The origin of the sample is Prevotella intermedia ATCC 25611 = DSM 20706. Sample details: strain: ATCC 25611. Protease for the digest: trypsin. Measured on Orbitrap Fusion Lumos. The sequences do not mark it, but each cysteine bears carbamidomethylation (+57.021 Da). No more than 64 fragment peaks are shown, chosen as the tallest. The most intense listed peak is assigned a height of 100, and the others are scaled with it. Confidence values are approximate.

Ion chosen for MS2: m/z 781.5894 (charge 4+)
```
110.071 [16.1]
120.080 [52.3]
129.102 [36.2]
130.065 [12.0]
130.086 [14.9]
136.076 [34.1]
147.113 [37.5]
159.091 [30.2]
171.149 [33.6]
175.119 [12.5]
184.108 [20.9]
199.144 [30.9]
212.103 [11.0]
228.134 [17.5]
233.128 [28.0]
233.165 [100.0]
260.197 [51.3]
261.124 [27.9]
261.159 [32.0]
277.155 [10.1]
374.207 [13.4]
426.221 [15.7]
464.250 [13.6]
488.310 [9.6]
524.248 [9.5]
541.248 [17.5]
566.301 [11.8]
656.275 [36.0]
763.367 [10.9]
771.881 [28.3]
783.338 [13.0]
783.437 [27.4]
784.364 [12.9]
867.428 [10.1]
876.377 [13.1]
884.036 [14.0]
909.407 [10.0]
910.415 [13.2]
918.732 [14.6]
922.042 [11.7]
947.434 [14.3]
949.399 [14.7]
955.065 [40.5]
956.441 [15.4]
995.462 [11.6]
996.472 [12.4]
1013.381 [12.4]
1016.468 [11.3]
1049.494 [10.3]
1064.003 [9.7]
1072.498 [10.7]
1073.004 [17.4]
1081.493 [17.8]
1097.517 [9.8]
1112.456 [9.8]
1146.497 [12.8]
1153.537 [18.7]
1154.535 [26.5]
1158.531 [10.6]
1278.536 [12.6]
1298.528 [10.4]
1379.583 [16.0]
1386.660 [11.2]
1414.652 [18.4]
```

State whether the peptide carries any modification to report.
Affirmative: deamidation on N21.

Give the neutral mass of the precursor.
It comes to 3122.328 Da, via (m/z − 1.00728) × 4.

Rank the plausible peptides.
FIVDDENSHDTVWWTSDEYKN(deam)DNHR
Certainty: 0.98

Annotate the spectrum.
110.071 imm. H
120.080 imm. F
136.076 imm. Y
159.091 imm. W
175.119 y1
233.165 a2
261.159 b2
426.221 y3
541.248 y4
656.275 y5
783.338 y12++
784.364 y6
876.377 y13++
922.042 y22+++
947.434 y7
955.065 y23+++
1278.536 y10
1379.583 y11

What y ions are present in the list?
y1, y3, y4, y5, y6, y7, y10, y11, y12, y13, y22 and y23.

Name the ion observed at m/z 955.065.
Assignment for m/z 955.065: y23+++, i.e. the last 23 residues (VDDENSHDTVWWTSDEYKNDNHR), charge 3+.

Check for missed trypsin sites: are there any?
1; cleavage was missed after K20.

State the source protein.
Phosphoenolpyruvate carboxykinase (ATP) (pckA, A0A2D3L7E1), residues 68 to 92.